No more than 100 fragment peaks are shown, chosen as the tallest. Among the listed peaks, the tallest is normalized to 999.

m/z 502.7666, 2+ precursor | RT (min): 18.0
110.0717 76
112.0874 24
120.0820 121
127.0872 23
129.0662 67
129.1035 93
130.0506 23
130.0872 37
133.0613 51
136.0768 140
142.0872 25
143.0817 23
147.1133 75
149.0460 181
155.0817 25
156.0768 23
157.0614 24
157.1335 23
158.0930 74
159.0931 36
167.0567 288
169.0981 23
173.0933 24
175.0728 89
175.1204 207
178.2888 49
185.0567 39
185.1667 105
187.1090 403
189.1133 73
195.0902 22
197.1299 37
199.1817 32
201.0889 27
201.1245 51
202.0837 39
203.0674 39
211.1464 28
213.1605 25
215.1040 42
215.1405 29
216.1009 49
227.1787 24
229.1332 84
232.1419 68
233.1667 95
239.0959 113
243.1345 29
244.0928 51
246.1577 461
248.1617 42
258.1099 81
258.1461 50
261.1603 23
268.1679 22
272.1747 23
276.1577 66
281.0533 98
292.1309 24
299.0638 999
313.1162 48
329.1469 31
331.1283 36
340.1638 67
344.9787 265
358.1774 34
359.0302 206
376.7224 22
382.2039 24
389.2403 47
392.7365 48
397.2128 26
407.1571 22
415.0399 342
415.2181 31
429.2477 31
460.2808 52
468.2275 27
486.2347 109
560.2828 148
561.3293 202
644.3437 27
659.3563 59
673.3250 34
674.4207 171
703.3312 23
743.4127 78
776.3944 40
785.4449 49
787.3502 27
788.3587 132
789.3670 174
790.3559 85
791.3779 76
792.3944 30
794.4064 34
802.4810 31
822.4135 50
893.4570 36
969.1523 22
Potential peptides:
- DSQITAIEK | 90%
PTMs: none
Chemical formula: C42H73N11O17
Calculated monoisotopic mass: 1003.5186 Da
Precursor mass error: +0.1 ppm
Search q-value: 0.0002
Protein match: RNA polymerase II-associated factor 1 homolog (Paf1, Q8K2T8)
Taxon: Mus musculus
Precursor neutral mass: 1003.519 Da
Order not fixed by the main ion series: D1-S2
Assigned peaks:
  129.1035 y1-18
  130.0872 y1-17
  147.1133 y1
  175.0728 a2
  185.0567 b2-18
  203.0674 b2
  258.1461 y2-18
  276.1577 y2
  313.1162 b3-18
  331.1283 b3
  389.2403 y3
  392.7365 y7-18^2
  460.2808 y4
  561.3293 y5
  674.4207 y6
  785.4449 y7-17
  802.4810 y7

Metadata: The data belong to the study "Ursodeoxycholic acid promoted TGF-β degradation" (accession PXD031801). Species: Mus musculus. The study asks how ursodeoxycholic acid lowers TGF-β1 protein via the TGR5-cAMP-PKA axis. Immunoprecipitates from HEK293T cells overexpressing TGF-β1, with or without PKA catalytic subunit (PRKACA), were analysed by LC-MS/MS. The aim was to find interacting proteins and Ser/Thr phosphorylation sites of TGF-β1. Proteolytic enzyme: trypsin. Measured on Orbitrap Fusion Lumos (HCD).